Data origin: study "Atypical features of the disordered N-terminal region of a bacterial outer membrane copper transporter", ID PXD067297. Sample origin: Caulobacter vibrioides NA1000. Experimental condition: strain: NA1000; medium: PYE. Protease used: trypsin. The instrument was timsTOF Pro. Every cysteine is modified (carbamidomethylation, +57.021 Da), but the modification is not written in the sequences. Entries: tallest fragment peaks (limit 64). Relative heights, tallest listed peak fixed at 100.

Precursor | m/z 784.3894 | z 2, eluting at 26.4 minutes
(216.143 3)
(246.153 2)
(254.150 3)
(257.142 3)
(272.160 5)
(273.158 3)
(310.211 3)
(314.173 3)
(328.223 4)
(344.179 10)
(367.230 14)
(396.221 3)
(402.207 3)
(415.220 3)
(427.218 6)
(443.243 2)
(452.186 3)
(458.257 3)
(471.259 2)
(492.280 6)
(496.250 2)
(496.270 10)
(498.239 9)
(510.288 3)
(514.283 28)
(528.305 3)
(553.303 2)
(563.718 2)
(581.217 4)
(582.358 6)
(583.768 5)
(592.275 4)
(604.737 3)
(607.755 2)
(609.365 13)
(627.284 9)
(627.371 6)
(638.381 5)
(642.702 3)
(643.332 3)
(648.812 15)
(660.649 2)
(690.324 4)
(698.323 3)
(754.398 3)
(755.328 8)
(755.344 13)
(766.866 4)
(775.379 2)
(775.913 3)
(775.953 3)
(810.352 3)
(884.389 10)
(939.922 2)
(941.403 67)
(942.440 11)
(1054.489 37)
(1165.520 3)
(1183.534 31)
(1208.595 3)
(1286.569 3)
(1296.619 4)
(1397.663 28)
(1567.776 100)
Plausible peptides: {"AVTIELGEGAEHDAR": "secure"}
Modifications: none | Chemical formula: C65H106N20O25 | Mass error: +0.3 ppm | Share of listed intensity explained: 76% | Protein match: FMN reductase (CCNA_02358, A0A0H3CAG3) | Organism: Caulobacter vibrioides | Stretches of unproven order: A1-V2, H12-D13, A14-R15
What each peak is: 246.153 y2; 254.150 b3-H2O; 272.160 b3; 344.179 int(TIE); 367.230 b4-H2O; 496.270 b5-H2O; 498.239 y4; 514.283 b5; 592.275 y11++; 609.365 b6-H2O; 627.284 y5; 627.371 b6; 648.812 y12++; 690.324 y13-H2O++; 698.323 y6; 755.344 y7; 775.379 precursor-H2O++; 884.389 y8; 941.403 y9; 1054.489 y10; 1165.520 y11-H2O; 1183.534 y11; 1296.619 y12; 1397.663 y13; 1567.776 precursor